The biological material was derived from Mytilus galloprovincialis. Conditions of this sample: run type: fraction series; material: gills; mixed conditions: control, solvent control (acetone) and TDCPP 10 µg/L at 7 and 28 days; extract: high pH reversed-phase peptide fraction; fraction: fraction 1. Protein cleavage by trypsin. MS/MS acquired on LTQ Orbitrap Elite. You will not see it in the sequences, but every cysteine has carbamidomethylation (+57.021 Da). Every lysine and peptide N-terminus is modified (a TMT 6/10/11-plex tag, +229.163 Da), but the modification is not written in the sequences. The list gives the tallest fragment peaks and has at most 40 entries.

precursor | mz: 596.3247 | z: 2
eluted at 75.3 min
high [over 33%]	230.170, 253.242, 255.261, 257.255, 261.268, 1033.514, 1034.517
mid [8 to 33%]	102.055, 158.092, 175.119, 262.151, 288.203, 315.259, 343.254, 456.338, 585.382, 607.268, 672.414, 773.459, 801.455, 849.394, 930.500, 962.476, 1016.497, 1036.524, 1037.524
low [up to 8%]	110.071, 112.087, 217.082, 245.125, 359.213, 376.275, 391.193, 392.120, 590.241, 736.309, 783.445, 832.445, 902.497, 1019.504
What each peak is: 175.119 is y1 | 262.151 is y2 | 391.193 is y3 | 607.268 is y5 | 736.309 is y6 | 849.394 is y7 | 343.254 is b1 | 456.338 is b2 | 585.382 is b3 | 672.414 is b4 | 801.455 is b5 | 930.500 is b6 | 158.092 is y1-NH3 | 245.125 is y2-NH3 | 590.241 is y5-NH3 | 783.445 is b5-H2O | 315.259 is a1 | 773.459 is a5 | 902.497 is a6 | 102.055 is E immonium | 112.087 is R-NH3 immonium | 230.170 is whole tag
Rank 1: LLESEESR (confident)
Elemental formula: C47[13C]4H87N12[15N]O19; Error: +0.2 ppm; Explained intensity: 39%; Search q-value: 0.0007; Taxon: Mytilus galloprovincialis; Precursor neutral mass: 1190.635 Da